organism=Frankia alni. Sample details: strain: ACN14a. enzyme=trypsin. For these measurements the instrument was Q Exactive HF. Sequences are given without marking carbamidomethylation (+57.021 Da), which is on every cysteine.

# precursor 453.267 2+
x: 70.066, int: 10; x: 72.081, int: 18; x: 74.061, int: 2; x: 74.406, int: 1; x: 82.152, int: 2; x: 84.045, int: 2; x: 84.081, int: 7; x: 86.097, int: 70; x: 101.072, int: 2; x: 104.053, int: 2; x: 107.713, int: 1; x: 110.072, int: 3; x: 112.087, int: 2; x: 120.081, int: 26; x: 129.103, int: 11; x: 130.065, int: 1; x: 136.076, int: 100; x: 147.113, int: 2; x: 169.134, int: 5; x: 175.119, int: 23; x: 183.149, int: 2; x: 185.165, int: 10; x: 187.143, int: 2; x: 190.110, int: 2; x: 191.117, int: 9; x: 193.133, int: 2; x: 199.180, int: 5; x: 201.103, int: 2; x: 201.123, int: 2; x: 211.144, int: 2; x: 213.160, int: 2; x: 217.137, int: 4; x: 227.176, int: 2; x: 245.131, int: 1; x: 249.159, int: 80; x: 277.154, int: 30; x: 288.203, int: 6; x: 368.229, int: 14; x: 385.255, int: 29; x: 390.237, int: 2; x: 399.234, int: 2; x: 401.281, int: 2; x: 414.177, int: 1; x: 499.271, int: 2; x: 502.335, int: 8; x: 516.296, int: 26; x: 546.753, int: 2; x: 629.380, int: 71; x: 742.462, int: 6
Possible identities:
  YLLMPIR	99%
Formula: C43H72N10O9S
Intensity explained: 79%
Backbone bonds with an ion: 6 of 6
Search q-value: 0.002
Explained peaks: P immonium at 70.066, L/I immonium at 86.097, M immonium at 104.053, R-NH3 immonium at 112.087, Y immonium at 136.076, y1 at 175.119, PI-CO internal at 183.149, LL-CO internal at 199.180, PI internal at 211.144, LM-CO internal at 217.137, LL internal at 227.176, LM internal at 245.131, a2 at 249.159, b2 at 277.154, y2 at 288.203, y3-NH3 at 368.229, y3 at 385.255, b3 at 390.237, y4-NH3 at 499.271, y4 at 516.296, y5 at 629.380, y6 at 742.462